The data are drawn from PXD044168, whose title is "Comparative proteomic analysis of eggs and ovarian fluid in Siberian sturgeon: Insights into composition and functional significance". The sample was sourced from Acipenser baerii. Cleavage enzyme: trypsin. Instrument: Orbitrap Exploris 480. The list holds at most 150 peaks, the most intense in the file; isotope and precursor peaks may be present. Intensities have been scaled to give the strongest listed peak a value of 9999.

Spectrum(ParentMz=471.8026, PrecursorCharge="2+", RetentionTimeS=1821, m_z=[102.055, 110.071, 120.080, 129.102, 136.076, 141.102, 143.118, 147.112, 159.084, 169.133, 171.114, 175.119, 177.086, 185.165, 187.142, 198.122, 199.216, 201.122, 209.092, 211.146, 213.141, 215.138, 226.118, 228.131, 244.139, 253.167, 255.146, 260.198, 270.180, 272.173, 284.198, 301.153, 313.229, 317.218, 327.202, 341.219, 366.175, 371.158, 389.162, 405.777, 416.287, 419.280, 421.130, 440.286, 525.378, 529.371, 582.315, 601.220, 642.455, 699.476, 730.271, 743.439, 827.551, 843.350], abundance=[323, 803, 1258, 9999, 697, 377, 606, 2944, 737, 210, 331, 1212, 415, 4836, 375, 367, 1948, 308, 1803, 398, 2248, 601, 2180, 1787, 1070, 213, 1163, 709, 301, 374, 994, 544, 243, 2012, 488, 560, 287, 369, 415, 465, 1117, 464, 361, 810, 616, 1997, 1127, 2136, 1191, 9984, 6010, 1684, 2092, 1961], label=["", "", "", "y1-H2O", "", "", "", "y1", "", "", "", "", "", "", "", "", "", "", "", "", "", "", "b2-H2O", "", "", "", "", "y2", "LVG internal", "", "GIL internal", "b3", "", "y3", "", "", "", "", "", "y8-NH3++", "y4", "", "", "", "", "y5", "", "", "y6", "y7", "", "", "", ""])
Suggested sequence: DKGILVGIK
Conf.: 99%
Mods: none
Mass error: -0.3 ppm
Explained intensity: 44%
Bonds covered: 7 of 8
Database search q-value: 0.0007
Precursor neutral mass: 941.591 Da